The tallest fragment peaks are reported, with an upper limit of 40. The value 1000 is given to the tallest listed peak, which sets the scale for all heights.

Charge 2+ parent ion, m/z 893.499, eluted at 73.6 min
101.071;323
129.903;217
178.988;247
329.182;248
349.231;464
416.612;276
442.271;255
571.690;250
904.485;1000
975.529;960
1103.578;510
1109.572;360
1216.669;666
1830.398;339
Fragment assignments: 101.071: imm Q, 329.182: b3, 349.231: y3, 442.271: b4, 904.485: y9, 975.529: y10, 1103.578: y11, 1216.669: y12
Top hit: SLQLQLQAPSGNTVPAR(+6.02)
Reliability: 90%
PTMs: a heavy SILAC label on R17 | Molecular formula: C70[13C]6H130N24O25 | Monoisotopic mass: 1784.9840 Da | Explained intensity: 72% | Bonds covered: 7 of 16 | Protein match: AP-1 complex subunit gamma-like 2 (AP1G2, O75843) | Location: 720-736 | Protein's organism: Homo sapiens | Neutral mass: 1784.983 Da

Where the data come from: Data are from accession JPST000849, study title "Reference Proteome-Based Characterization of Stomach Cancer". Taxon: Homo sapiens. Sample details: strain: SNU-1; material: cells; health: stomach cancer; fraction: fraction 7. The enzyme used for digestion was trypsin. Fragment spectra were generated by HCD and measured on Q Exactive.